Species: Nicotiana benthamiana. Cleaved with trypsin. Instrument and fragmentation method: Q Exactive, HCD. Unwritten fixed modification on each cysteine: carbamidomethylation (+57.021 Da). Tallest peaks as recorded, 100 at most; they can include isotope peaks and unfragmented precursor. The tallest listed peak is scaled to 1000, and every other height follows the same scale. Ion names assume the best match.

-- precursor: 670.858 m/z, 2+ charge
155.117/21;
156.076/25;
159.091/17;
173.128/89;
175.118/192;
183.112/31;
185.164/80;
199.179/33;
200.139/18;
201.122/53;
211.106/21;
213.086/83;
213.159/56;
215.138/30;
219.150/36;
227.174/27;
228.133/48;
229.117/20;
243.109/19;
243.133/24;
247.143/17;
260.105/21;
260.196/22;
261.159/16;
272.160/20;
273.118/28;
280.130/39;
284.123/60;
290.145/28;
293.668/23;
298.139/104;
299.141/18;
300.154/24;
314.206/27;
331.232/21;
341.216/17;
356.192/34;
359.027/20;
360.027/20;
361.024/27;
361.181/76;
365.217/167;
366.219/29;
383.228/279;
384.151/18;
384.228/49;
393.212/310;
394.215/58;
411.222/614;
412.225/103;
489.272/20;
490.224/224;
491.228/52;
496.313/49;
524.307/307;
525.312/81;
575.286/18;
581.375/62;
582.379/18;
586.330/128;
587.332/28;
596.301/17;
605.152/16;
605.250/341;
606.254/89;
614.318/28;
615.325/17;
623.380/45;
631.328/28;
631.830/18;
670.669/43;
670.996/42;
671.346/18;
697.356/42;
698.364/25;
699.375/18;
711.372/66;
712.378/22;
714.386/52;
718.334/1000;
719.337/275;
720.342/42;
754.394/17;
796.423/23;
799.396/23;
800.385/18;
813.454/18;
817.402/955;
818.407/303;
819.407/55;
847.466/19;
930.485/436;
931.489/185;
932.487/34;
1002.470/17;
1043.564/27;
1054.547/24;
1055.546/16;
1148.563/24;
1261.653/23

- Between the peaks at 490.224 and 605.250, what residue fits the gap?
  The step is 115.026; aspartate (D) has residue mass 115.027 and matches it.

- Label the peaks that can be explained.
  {"175.118": "y1", "290.145": "y2", "361.181": "y3", "490.224": "y4", "605.250": "y5", "718.334": "y6", "817.402": "y7", "930.485": "y8", "1043.564": "y9", "211.106": "b2", "298.139": "b3", "411.222": "b4", "524.307": "b5", "623.380": "b6", "273.118": "y2-NH3", "799.396": "y7-H2O", "280.130": "b3-H2O", "393.212": "b4-H2O", "183.112": "a2", "383.228": "a4", "496.313": "a5", "173.128": "int(SL-CO)", "185.164": "int(LV-CO)", "199.179": "int(LL-CO)", "201.122": "int(SL)", "213.159": "int(LV)", "227.174": "int(LL)", "229.117": "int(LD)", "314.206": "int(SLL)", "299.141": "b3 13C", "384.228": "a4 13C", "394.215": "b4-H2O 13C", "412.225": "b4 13C", "491.228": "y4 13C", "525.312": "b5 13C", "606.254": "y5 13C", "719.337": "y6 13C", "720.342": "y6 13C2", "818.407": "y7 13C", "819.407": "y7 13C2", "931.489": "y8 13C", "932.487": "y8 13C2"}

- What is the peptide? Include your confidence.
  [Gln->pyro-Glu]-QVSLLVLDEADR, 99%

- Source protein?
  RNA helicase (LOC104217693, A0A1U7VMW2, Nicotiana sylvestris), residues 633 to 644; the same sequence is also encoded elsewhere (other genes: 2).

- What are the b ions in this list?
  b2, b3, b4, b5 and b6.

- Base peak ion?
  Assignment for m/z 718.334: y6, i.e. the last 6 residues (LDEADR), charge 1+.

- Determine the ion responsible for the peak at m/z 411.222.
  m/z 411.222 corresponds to b4, i.e. the first 4 residues (QVSL), charge 1+.